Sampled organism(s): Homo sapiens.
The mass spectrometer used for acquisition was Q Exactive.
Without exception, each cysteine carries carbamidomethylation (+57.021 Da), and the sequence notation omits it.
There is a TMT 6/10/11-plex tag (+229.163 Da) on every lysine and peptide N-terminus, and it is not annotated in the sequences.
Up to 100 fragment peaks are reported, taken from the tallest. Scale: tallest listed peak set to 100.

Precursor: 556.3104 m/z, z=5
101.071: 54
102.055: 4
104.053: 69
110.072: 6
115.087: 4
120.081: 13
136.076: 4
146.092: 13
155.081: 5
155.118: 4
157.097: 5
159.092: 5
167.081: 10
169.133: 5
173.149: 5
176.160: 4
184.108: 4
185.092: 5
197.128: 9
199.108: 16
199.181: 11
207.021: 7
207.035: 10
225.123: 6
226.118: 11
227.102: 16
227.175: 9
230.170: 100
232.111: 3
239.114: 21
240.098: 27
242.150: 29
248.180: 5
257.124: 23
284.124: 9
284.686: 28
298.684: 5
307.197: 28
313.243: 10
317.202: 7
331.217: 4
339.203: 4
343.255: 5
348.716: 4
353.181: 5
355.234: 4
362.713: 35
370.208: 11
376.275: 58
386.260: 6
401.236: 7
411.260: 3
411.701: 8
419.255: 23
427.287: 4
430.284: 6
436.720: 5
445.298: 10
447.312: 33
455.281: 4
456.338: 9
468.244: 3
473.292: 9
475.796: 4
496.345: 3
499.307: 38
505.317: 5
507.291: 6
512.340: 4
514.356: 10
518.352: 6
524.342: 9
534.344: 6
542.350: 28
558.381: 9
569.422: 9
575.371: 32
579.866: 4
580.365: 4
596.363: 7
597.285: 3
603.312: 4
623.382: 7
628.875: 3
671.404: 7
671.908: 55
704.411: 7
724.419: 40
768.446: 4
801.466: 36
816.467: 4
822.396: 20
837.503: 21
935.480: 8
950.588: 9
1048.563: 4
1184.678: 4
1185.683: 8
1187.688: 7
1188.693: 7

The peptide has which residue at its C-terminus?
Lysine, written K.

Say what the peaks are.
  376.275 y1 +K
  447.312 y2 +A
  518.352 y3 +A
  575.371 y4 +G
  704.411 y5 +E
  801.466 y6 +P
  401.236 y6++
  579.866 y7++ +K
  623.382 y8++ +S
  671.908 y9++ +P
  317.202 b1 +S
  430.284 b2 +L
  597.285 b3 +S[Phospho]
  822.396 b5 +PQ
  935.480 b6 +L
  1048.563 b7 +L
  499.307 b3-H3PO4
  596.363 b4-H3PO4
  724.419 b5-H3PO4
  837.503 b6-H3PO4
  950.588 b7-H3PO4
  284.124 int. PEG
  339.203 int. PQL
  355.234 int. QLL
  370.208 int. LQQ
  524.342 int. PSK-H2O
  542.350 int. PSK
  768.446 int. PSKPE
  101.071 imm. Q
  102.055 imm. E
  104.053 imm. M
  230.170 intact tag
  580.365 y7++ isotope

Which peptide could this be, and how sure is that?
1. SLS[Phospho]PQLLQQMPSKPEGAAK | 99%